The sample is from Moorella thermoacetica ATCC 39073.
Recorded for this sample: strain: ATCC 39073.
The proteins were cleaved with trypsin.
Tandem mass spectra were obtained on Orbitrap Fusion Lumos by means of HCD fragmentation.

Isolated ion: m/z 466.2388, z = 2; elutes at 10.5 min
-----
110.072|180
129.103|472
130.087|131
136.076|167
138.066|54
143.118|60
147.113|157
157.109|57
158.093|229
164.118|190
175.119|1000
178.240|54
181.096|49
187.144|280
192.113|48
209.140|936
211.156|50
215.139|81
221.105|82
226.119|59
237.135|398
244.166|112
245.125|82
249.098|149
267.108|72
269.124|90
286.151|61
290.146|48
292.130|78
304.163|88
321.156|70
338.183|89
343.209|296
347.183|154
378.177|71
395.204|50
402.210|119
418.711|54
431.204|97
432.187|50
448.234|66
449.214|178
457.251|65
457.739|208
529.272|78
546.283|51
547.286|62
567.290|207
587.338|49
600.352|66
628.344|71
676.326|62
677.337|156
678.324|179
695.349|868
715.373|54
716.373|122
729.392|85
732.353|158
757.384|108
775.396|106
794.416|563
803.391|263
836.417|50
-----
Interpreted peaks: 175.12 is y1, 338.18 is y2, 395.20 is y3, 567.29 is y5, 695.35 is y6, 794.42 is y7, 237.14 is b2, 157.11 is y1-18, 158.09 is y1-17, 321.16 is y2-17, 378.18 is y3-17, 677.34 is y6-18, 678.32 is y6-17, 347.18 is b3-18, 448.23 is b4-18, 449.21 is b4-17, 209.14 is a2, 292.13 is internal AGY, 110.07 is immonium H, 136.08 is immonium Y
Candidate: HVQTAGYR [90%]
Modified residues: none
Precursor error: -4.4 ppm
Bonds covered: 6 of 7
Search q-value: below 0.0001
Protein's organism: Moorella thermoacetica
Likely interfering peptide: RVEGSVER/2 at m/z 466.25, with 304.16 is y2, 529.27 is b5, 547.29 is y5, 628.34 is b6, 676.33 is y6, 757.38 is b7, 775.40 is y7